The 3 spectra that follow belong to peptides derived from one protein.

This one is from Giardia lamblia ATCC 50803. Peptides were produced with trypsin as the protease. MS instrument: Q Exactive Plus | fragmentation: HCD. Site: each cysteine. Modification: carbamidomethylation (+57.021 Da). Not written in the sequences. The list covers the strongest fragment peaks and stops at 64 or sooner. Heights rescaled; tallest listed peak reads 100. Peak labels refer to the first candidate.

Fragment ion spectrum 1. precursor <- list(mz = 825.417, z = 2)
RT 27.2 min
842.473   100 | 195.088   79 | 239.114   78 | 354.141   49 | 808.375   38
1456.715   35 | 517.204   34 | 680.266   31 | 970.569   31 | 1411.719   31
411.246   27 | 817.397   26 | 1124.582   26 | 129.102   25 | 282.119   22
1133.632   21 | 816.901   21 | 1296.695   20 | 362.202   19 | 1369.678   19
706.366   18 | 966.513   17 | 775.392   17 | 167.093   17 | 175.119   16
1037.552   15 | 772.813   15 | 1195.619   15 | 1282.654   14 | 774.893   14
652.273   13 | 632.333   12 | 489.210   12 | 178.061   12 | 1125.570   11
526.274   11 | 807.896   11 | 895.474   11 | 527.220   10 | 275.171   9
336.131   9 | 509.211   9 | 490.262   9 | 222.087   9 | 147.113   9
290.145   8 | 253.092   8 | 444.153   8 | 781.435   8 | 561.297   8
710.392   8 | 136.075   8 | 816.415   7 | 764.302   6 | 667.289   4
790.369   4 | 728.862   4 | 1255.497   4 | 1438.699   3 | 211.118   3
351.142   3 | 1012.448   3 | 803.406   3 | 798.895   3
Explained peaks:
| m/z | ion |
|---|---|
| 147.113 | y1 |
| 275.171 | y3 |
| 362.202 | y4 |
| 490.262 | y5 |
| 561.297 | y6 |
| 632.333 | y7 |
| 842.473 | y9 |
| 970.569 | y10 |
| 1133.632 | y11 |
| 1296.695 | y12 |
| 1411.719 | y13 |
| 706.366 | y13 2+ |
| 774.893 | y14 2+ |
| 239.114 | b2 |
| 354.141 | b3 |
| 517.204 | b4 |
| 680.266 | b5 |
| 129.102 | y1-H2O |
| 336.131 | b3-H2O |
| 211.118 | a2 |
| 489.210 | a4 |
| 652.273 | a5 |
| 816.415 | parent-H2O 2+ |
| 816.901 | parent-NH3 2+ |
| 253.092 | int(HD) |
| 136.075 | immonium Y |
| 775.392 | y14 2+ M+1 |
| 817.397 | parent-NH3 2+ M+1 |
Candidate peptides:
1. THDYYKPLAAQSGAK	confident, 99%

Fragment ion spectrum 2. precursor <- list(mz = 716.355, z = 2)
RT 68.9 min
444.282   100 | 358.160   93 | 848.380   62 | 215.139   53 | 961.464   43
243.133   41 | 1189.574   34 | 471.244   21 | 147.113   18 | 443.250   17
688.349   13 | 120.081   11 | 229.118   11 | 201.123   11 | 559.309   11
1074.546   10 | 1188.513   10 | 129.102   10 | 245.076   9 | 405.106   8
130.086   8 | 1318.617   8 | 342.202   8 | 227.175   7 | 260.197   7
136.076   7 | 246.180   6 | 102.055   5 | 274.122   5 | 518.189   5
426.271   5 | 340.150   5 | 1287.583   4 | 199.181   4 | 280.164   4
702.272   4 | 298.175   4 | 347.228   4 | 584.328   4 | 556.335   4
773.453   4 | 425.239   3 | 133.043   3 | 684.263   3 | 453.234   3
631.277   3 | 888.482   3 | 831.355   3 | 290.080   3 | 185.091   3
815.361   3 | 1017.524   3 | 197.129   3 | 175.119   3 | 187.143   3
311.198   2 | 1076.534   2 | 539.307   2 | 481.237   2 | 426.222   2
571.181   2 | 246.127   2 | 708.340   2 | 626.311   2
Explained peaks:
| m/z | ion |
|---|---|
| 147.113 | y1 |
| 260.197 | y2 |
| 347.228 | y3 |
| 444.282 | y4 |
| 559.309 | y5 |
| 688.349 | y6 |
| 848.380 | y7 |
| 961.464 | y8 |
| 481.237 | y8 2+ |
| 1074.546 | y9 |
| 1189.574 | y10 |
| 1318.617 | y11 |
| 243.133 | b2 |
| 358.160 | b3 |
| 471.244 | b4 |
| 584.328 | b5 |
| 129.102 | y1-H2O |
| 130.086 | y1-NH3 |
| 426.271 | y4-H2O |
| 831.355 | y7-NH3 |
| 340.150 | b3-H2O |
| 453.234 | b4-H2O |
| 215.139 | a2 |
| 443.250 | a4 |
| 556.335 | a5 |
| 185.091 | int(PS) |
| 199.181 | int(LL-CO) |
| 201.123 | int(SI) |
| 227.175 | int(LL) |
| 229.118 | int(DL) |
| 245.076 | int(ED) |
| 246.127 | int(LC-CO) |
| 274.122 | int(LC) |
| 280.164 | int(PSI-H2O) |
| 290.080 | int(CE) |
| 298.175 | int(PSI) |
| 342.202 | int(DLL) |
| 405.106 | int(CED) |
| 518.189 | int(LCED) |
| 102.055 | immonium E |
| 133.043 | immonium C(cam) |
Candidate peptides:
1. IEDLLCEDPSIK	confident, 99%

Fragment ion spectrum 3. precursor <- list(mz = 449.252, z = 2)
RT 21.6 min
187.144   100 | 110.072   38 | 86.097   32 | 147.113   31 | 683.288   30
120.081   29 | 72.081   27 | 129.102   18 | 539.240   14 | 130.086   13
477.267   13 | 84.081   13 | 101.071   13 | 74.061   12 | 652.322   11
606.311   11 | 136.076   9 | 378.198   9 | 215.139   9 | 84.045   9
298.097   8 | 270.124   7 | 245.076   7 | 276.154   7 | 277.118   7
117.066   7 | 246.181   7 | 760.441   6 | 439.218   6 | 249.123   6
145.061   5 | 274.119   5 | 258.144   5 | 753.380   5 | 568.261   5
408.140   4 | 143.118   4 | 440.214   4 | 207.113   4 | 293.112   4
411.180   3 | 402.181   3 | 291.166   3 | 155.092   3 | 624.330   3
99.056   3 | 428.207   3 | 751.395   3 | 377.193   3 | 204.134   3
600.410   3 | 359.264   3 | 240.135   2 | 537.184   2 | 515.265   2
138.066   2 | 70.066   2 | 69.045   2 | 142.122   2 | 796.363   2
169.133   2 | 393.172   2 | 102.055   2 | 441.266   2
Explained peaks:
| m/z | ion |
|---|---|
| 147.113 | y1 |
| 246.181 | y2 |
| 359.264 | y3 |
| 600.410 | y5 |
| 760.441 | y6 |
| 298.097 | b2 |
| 411.180 | b3 |
| 539.240 | b4 |
| 270.124 | b4 2+ |
| 652.322 | b5 |
| 751.395 | b6 |
| 129.102 | y1-H2O |
| 130.086 | y1-NH3 |
| 393.172 | b3-H2O |
| 624.330 | a5 |
| 402.181 | int(CLQ) |
| 515.265 | int(CLQL) |
| 72.081 | immonium V |
| 84.045 | immonium Q-NH3 |
| 84.081 | immonium K-NH3 |
| 86.097 | immonium L/I |
| 101.071 | immonium Q |
| 110.072 | immonium H |
Candidate peptides:
1. HCLQLVK	confident, 99%

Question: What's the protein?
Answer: Dynamin (GL50803_0014373, E2RU04, Giardia intestinalis).

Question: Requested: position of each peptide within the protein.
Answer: THDYYKPLAAQSGAK (275-289), HCLQLVK (439-445), IEDLLCEDPSIK (685-696).

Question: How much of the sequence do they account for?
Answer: The coverage comes to 34 of 732 residues, or 5%.